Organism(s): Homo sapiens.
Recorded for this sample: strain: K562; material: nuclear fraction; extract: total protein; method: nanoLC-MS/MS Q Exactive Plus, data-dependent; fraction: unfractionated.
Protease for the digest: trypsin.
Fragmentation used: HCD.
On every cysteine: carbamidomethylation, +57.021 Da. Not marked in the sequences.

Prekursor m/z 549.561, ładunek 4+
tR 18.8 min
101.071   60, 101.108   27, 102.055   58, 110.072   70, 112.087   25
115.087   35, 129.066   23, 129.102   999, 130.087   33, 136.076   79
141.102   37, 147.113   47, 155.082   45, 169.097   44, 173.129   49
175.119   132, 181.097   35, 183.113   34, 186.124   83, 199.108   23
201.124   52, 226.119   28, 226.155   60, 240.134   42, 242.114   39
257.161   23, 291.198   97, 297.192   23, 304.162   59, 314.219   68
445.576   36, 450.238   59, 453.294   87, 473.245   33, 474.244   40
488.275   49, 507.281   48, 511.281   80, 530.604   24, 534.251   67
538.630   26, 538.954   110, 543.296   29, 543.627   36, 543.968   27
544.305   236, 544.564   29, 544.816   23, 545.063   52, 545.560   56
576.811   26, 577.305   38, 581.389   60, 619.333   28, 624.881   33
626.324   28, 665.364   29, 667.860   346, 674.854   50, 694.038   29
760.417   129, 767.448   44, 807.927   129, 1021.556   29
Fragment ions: {"y1 +R": 175.119, "y2 +E": 304.162, "y4 +TE": 534.251, "y8^2+": 474.244, "y14^2+": 807.927, "y14^3+": 538.954, "b4": 453.294, "b5 +K": 581.389, "b5^2+": 291.198, "b11^2+": 624.881, "b14^2+ +VGE": 767.448, "precursor-H2O^4+": 545.063, "Imm-K": 101.108, "Imm-E": 102.055, "Imm-R-NH3": 112.087}
Likeliest peptide: RAPKKPLTRAEVGEKTEER (90%)
Elemental formula: C93H163N31O30; Monoisotopic mass: 2194.2182 Da; Intensity explained: 22%; Bond coverage: 7 of 18; Residues the ladder does not order: R1-K4, P6-E11, V12-E14, T16-E17